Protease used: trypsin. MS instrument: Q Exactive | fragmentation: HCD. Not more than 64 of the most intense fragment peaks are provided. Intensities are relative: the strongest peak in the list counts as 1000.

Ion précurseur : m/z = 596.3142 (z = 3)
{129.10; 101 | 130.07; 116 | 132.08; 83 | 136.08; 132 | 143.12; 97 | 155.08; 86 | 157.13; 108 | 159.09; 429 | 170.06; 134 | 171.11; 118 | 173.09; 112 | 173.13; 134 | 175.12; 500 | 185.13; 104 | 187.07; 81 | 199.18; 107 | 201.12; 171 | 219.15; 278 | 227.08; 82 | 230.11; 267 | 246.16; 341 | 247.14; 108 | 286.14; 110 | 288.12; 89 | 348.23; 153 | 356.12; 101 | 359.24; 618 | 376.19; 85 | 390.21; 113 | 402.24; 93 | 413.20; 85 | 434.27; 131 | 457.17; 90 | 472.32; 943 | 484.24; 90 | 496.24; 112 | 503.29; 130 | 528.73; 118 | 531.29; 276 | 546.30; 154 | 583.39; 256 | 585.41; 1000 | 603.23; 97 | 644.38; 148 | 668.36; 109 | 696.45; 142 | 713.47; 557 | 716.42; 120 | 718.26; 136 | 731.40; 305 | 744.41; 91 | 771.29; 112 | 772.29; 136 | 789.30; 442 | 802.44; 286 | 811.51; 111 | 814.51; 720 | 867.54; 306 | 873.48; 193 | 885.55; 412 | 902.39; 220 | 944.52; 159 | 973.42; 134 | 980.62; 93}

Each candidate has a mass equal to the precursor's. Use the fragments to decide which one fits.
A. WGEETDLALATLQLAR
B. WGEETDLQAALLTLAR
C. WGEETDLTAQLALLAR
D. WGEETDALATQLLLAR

D, namely WGEETDALATQLLLAR.

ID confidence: 0.99
Peak assignments: int. AT-18 155.08 | int. AL-28 157.13 | imm. W 159.09 | int. AT 173.09 | y1 175.12 | int. AL 185.13 | int. GE 187.07 | int. TQ 230.11 | y2 246.16 | int. TDA 288.12 | y3 359.24 | y8-18(2+) 434.27 | y4 472.32 | y5 585.41 | y6 713.47 | b6 718.26 | b7-18 771.29 | b7 789.30 | y7 814.51 | y8-18 867.54 | y8 885.55 | b8 902.39 | b9 973.42 | y9-18 980.62